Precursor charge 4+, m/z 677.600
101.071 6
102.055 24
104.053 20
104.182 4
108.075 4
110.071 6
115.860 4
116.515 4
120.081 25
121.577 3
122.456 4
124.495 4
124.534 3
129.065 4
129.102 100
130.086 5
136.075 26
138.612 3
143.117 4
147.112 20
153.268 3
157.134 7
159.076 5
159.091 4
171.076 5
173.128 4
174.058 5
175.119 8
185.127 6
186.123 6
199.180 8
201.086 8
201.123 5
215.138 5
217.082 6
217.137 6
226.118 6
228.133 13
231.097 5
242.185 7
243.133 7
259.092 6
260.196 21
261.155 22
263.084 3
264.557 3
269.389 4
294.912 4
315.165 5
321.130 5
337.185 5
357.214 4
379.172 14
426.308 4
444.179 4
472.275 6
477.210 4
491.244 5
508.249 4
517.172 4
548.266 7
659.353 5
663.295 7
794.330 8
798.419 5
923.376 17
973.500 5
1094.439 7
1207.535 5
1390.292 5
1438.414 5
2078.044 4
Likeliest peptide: KLNVTEQEKIDKLMIEMDGTENK isolated at M+1, probability 85%; alternatively KLN(deam)VTEQEKIDKLMIEMDGTENK, probability 5%
PTMs: none
Monoisotopic mass: 2705.3616 Da
Protein match: Alpha-enolase (ENO1, P06733)
Measured neutral mass: 2706.371 Da (M+1 peak)
Annotated peaks for the first candidate: imm Q 101.071 | imm E 102.055 | imm M 104.053 | y1-H2O 129.102 | y1-NH3 130.086 | y1 147.112 | b2 242.185 | y2 261.155 | y4 491.244 | y5 548.266 | y6 663.295 | y7 794.330 | y8 923.376

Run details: The biological material was derived from Homo sapiens. Cleavage enzyme: trypsin. Fragmentation was done with HCD.